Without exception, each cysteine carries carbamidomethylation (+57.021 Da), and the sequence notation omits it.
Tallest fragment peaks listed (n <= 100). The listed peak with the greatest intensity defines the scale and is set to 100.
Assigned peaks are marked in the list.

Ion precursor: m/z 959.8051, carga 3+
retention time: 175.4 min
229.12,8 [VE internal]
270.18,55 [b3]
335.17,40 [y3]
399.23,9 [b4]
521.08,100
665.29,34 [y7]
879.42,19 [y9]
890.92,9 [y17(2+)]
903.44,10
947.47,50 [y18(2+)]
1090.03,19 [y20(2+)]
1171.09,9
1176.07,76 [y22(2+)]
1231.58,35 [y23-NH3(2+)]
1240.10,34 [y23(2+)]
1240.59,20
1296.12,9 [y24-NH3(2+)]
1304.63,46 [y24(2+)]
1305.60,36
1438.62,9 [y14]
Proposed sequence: GLVEQGDWVILTKGDSYHTIGGTN(+0.98)GMK
Est. probability: 90%
Modifications: deamidation on N24 | Formula: C126H197N33O42S | Calculated monoisotopic mass: 2876.4015 Da | Mass error: -2.8 ppm | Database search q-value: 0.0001 | Organism: Pseudomonas putida | Measured neutral mass: 2876.393 Da

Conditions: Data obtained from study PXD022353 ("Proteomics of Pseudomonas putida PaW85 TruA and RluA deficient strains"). Material from Pseudomonas putida KT2440 was analysed. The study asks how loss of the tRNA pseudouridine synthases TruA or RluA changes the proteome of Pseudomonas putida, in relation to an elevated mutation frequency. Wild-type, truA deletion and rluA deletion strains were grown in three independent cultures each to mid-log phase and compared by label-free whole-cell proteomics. The sample: strain: PaW85 (KT2440 isogenic); material: whole cells; genotype: truA deletion; medium: M9 glucose + casamino acids; time: mid-log phase. Proteins were subjected to digestion with trypsin. Tandem mass spectra were obtained on LTQ Orbitrap XL.